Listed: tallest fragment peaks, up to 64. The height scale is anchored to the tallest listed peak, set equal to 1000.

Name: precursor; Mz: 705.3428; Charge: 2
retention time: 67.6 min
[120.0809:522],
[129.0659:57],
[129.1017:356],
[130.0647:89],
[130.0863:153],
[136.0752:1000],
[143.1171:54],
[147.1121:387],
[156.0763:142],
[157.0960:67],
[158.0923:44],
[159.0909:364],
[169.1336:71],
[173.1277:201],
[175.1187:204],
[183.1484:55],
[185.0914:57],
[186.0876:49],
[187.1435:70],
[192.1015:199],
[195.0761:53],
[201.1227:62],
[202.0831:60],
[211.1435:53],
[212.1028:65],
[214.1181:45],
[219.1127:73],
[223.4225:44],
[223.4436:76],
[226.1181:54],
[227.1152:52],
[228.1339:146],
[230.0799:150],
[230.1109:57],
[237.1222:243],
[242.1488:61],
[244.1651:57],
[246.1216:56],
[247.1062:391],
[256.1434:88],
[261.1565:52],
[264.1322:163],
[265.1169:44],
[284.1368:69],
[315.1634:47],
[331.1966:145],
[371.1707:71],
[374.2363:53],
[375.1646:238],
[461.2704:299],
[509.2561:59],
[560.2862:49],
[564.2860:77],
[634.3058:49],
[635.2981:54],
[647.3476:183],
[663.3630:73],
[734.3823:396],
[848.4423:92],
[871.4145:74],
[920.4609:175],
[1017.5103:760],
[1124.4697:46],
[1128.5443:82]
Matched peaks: 147.1121: y1 +K, 374.2363: y3 +NI, 461.2704: y4 +S, 647.3476: y5 +W, 734.3823: y6 +S, 920.4609: y7 +W, 1017.5103: y8 +P, 509.2561: y8++, 265.1169: b2 +YT, 129.1017: y1-H2O, 130.0863: y1-NH3, 1128.5443: y9-NH3, 564.2860: y9-H2O++, 247.1062: b2-H2O, 375.1646: b3-H2O, 237.1222: a2, 202.0831: int. SN, 212.1028: int. TQ-H2O, 226.1181: int. QP, 228.1339: int. NI, 230.1109: int. TQ, 256.1434: int. PW-CO, 284.1368: int. PW, 315.1634: int. SNI, 371.1707: int. PWS, 136.0752: imm Y, 159.0909: imm W
Putative peptide: YTQPWSWSNIK
Certainty: 0.99
Monoisotopic mass: 1408.6776 Da; Cleavages seen: 8 of 10; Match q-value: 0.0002; Species: Mus musculus; Measured neutral mass: 1408.671 Da

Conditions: The biological material was derived from Mus musculus. Proteins were proteolysed with trypsin. Note that the data were acquired on Q Exactive HF with HCD fragmentation.